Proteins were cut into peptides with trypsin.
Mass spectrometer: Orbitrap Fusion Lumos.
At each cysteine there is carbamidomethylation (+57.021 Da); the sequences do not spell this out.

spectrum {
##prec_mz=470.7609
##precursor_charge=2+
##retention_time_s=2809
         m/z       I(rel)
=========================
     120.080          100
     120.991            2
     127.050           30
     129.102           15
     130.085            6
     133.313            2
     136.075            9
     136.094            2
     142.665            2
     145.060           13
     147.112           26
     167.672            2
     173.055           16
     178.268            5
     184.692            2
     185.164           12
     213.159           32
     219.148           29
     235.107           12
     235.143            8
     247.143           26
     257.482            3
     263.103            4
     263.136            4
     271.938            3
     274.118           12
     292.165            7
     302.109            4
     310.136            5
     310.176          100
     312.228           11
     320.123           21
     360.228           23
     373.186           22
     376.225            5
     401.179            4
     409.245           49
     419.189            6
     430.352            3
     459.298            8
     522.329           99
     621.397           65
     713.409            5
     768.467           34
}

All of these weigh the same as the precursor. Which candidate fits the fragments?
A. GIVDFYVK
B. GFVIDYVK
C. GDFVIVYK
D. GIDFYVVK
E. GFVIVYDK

The answer is C. A count of matched b and y ions gives 2 for A, 2 for B, 9 for C, 1 for D and 1 for E.

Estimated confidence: high, 99%
Assigned peaks:
mz,ion
120.080,imm(F)
129.102,y1-H2O
130.085,y1-NH3
136.075,imm(Y)
145.060,a2
147.112,y1
173.055,b2
185.164,VI-CO internal
213.159,VI internal
219.148,FV-CO internal
235.107,DF-CO internal
247.143,FV internal
263.103,DF internal
292.165,y2-H2O
302.109,b3-H2O
310.176,y2
312.228,VIV internal
320.123,b3
360.228,FVI internal
376.225,y6-NH3++
401.179,b4-H2O
409.245,y3
419.189,b4
459.298,FVIV internal
522.329,y4
621.397,y5
768.467,y6